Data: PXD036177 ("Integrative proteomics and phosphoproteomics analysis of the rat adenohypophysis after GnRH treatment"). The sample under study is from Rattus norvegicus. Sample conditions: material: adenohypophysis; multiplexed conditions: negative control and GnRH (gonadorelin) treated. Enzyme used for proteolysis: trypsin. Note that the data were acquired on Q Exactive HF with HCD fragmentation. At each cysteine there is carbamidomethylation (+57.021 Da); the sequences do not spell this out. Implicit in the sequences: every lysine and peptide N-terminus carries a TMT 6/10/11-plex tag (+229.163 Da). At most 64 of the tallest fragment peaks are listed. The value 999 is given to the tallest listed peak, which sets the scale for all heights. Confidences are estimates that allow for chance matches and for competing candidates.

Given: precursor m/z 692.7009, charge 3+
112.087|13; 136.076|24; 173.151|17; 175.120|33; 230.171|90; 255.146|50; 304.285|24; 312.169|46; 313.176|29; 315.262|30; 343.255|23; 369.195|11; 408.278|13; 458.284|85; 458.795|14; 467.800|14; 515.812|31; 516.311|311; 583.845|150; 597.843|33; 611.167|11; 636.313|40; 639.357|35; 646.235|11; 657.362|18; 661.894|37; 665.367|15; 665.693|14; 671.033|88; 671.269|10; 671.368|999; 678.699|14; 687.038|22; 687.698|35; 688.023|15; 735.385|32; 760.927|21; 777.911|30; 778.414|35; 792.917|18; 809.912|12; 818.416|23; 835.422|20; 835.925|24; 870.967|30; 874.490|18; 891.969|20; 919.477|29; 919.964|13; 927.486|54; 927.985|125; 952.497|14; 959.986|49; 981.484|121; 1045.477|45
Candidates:
- IDKTDYM(+15.99)VGSYGPR (99%)
Modified residues: oxidation on M7 | Explained intensity: 68% | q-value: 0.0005 | Source protein: Rho GDP-dissociation inhibitor 1 (Arhgdia, Q5XI73) | Residues: 139-152 | Taxon: Rattus norvegicus
Assigned peaks: b7^2 at 671.368; b5^2 at 516.311; y9-CH4SO at 981.484; tag ion at 230.171; b2 at 458.284; y2-NH3 at 255.146; y3-NH3 at 312.169; y9 at 1045.477; y6 at 636.313; y12-CH4SO^2 13C at 778.414; y1 at 175.120; b6^2 at 597.843; y7 at 735.385; y12-CH4SO^2 at 777.911; a1 at 315.262; Imm-Y at 136.076; b1 at 343.255; y8-CH4SO at 818.416; b10^2 at 792.917; b4^2 at 458.795; b3^2 at 408.278; Imm-R-NH3 at 112.087; y12^2 at 809.912